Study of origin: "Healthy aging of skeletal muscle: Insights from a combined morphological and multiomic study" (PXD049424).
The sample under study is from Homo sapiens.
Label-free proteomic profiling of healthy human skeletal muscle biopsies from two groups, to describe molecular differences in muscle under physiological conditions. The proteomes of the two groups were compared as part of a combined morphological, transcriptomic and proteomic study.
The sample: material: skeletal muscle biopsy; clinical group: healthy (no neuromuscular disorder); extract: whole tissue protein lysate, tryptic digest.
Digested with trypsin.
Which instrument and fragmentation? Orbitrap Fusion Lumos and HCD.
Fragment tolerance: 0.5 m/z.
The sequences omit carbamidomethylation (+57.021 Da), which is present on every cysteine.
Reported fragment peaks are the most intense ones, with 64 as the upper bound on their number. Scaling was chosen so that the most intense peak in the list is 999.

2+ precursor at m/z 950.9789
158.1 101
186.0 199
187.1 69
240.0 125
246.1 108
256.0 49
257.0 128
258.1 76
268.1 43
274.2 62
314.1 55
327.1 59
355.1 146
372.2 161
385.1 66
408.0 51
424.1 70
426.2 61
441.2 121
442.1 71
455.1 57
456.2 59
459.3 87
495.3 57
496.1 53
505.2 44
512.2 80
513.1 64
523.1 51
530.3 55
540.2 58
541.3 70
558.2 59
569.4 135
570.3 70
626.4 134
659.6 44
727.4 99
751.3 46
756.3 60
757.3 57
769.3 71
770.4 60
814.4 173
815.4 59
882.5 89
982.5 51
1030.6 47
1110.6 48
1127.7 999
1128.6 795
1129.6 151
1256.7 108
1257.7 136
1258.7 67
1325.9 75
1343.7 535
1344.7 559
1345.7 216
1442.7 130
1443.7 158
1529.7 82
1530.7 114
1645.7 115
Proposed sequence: NAADSVSEPSESTGPIIVK (firm, 99%)
Monoisotopic mass: 1899.9426 Da
Intensity explained: 66%
Source protein: Titin (TTN, Q8WZ42)
Residues: 26690-26708
Protein's organism: Homo sapiens
Measured neutral mass: 1899.943 Da
Ion assignments:
158.1 101 a2
186.0 199 b2
187.1 69 unassigned
240.0 125 b3-NH3
246.1 108 y2
256.0 49 unassigned
257.0 128 b3
258.1 76 unassigned
268.1 43 unassigned
274.2 62 unassigned
314.1 55 unassigned
327.1 59 unassigned
355.1 146 b4-NH3
372.2 161 b4
385.1 66 unassigned
408.0 51 unassigned
424.1 70 unassigned
426.2 61 unassigned
441.2 121 b5-H2O
442.1 71 unassigned
455.1 57 unassigned
456.2 59 unassigned
459.3 87 b5
495.3 57 unassigned
496.1 53 unassigned
505.2 44 unassigned
512.2 80 unassigned
513.1 64 unassigned
523.1 51 unassigned
530.3 55 a6
540.2 58 b6-H2O
541.3 70 b6-NH3
558.2 59 b6
569.4 135 y5
570.3 70 unassigned
626.4 134 y6
659.6 44 unassigned
727.4 99 y7
751.3 46 unassigned
756.3 60 b8-H2O
757.3 57 unassigned
769.3 71 unassigned
770.4 60 unassigned
814.4 173 y8
815.4 59 y8 13C
882.5 89 unassigned
982.5 51 unassigned
1030.6 47 y10
1110.6 48 y11-NH3
1127.7 999 y11
1128.6 795 y11 13C
1129.6 151 unassigned
1256.7 108 y12
1257.7 136 unassigned
1258.7 67 unassigned
1325.9 75 unassigned
1343.7 535 y13
1344.7 559 y13 13C
1345.7 216 unassigned
1442.7 130 y14
1443.7 158 unassigned
1529.7 82 y15
1530.7 114 unassigned
1645.7 115 unassigned